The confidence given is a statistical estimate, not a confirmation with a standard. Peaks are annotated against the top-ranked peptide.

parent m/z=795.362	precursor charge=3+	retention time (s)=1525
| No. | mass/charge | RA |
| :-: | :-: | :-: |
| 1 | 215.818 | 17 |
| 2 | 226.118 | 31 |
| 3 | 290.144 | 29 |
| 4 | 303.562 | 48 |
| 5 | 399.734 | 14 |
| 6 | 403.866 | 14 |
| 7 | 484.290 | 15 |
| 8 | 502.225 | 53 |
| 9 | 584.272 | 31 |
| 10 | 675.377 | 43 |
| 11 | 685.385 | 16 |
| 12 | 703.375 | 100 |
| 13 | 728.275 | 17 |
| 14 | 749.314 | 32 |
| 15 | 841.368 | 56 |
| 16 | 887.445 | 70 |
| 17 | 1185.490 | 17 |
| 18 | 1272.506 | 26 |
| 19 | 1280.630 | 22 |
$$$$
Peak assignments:
* 703.375 = b7
* 887.445 = b9
* 841.368 = y7
* 502.225 = y4
* 675.377 = a7
* 749.314 = y14 2+
* 226.118 = PQ internal
* 290.144 = y2
* 1272.506 = y12
* 1185.490 = y11
Likeliest peptide: RGSTTSIPSPQSDGGDPNQPDDR - good, 90%
Mods: none
Formula: C94H150N32O41
Monoisotopic mass: 2383.0636 Da
Matched intensity: 70%
Cleavages seen: 7 of 22
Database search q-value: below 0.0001
Protein match: Nucleotidyltransferase MB21D2 (MB21D2, E1B9A3)
Residues: 431-453
Order taken from the database: R1-I7, P8-S9, P10-Q11, D13-D16, P17-Q19, P20-D21, D22-R23

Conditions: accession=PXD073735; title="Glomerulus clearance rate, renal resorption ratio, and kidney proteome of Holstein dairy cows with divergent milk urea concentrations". Sample: Bos taurus. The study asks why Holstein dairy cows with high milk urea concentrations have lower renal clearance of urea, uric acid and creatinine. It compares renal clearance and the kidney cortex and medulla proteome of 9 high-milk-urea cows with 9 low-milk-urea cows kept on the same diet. The sample was digested using trypsin. Data were collected on Q Exactive HF.